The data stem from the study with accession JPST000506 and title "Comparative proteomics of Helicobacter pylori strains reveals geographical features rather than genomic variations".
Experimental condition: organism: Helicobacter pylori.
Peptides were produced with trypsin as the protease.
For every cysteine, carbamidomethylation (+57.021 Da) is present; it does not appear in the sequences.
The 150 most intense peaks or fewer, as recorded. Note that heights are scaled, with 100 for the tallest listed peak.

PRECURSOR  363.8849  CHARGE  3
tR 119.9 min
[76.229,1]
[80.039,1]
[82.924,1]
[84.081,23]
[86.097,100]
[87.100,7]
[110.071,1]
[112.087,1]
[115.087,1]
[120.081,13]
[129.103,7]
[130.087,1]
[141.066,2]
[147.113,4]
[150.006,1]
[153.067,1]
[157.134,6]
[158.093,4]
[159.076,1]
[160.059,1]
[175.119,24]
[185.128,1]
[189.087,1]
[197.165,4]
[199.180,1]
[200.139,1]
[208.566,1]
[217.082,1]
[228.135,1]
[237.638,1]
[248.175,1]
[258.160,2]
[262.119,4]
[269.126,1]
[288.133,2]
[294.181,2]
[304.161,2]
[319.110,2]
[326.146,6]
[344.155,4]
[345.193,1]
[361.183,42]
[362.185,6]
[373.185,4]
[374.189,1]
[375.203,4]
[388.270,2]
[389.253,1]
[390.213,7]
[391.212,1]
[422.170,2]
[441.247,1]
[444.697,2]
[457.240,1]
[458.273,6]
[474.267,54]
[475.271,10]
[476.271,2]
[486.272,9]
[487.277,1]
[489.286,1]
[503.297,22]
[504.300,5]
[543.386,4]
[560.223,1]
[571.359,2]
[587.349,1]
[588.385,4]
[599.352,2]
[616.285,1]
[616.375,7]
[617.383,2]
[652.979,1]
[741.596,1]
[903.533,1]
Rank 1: KFNLLIGER
Chance of being right: 99%
Modifications: none; Elemental formula: C50H84N14O13; Mass error: -1.2 ppm; Cleavages seen: 6 of 8; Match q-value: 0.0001; Order taken from the database: K1-N3
Identified fragments: 84.081 K-17 immonium, 86.097 L/I immonium, 87.100 L/I immonium isotope, 112.087 R-17 immonium, 120.081 F immonium, 158.093 y1-17, 175.119 y1, 200.139 int. NL-28, 228.135 int. NL, 237.638 y4^2+, 248.175 a2, 258.160 b2-18, 262.119 int. FN, 294.181 y5^2+, 304.161 y2, 344.155 y3-17, 361.183 y3, 362.185 y3 isotope, 373.185 b3-17, 374.189 b3-17 isotope, 375.203 int. FNL, 390.213 b3, 391.212 b3 isotope, 457.240 y4-17, 458.273 b8^2+, 474.267 y4, 475.271 y4 isotope, 476.271 y4 2nd isotope, 486.272 b4-17, 487.277 b4-17 isotope, 503.297 b4, 504.300 b4 isotope, 587.349 y5, 588.385 a5, 599.352 b5-17, 616.375 b5, 617.383 b5 isotope